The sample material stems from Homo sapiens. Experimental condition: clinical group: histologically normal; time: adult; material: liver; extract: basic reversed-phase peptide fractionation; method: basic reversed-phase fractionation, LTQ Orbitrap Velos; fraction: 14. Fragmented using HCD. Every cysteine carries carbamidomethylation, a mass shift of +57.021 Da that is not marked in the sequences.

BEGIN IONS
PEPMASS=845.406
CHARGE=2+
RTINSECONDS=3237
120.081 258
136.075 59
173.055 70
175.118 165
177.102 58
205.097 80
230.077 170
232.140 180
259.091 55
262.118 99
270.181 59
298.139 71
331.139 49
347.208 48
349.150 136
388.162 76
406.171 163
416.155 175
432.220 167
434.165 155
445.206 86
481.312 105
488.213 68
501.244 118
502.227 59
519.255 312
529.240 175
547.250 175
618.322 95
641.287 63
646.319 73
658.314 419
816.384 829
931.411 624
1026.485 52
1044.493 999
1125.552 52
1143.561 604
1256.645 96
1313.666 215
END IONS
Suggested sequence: N[+0.9840]GGFGLVLDGTPEAEGR, 0.99
Elemental formula: C72H112N20O27; Monoisotopic mass: 1688.8006 Da; Bond coverage: 12 of 16; Protein: Urocanate hydratase (UROC1, Q96N76); Location: 602-618; Organism: Homo sapiens; Precursor neutral mass: 1688.797 Da; Residues the ladder does not order: N1-G2, G10-T11, P12-E13, A14-E15
Marked peaks: y10 at 1044.493 | y8 at 816.384 | y9 at 931.411 | y11 at 1143.561 | y6 at 658.314 | a6 at 519.255 | imm. F at 120.081 | y13 at 1313.666 | y2 at 232.140 | b6-H2O at 529.240 | b6 at 547.250 | b5-H2O at 416.155 | b3 at 230.077 | y4 at 432.220 | y1 at 175.118 | a5 at 406.171 | b5 at 434.165 | int(GGF) at 262.118 | y12 at 1256.645 | a7 at 618.322 | int(GF) at 205.097 | b7 at 646.319 | int(PEA) at 298.139 | b2 at 173.055 | y6-NH3 at 641.287 | int(GLV) at 270.181 | int(GF-CO) at 177.102 | y11-H2O at 1125.552 | y10-H2O at 1026.485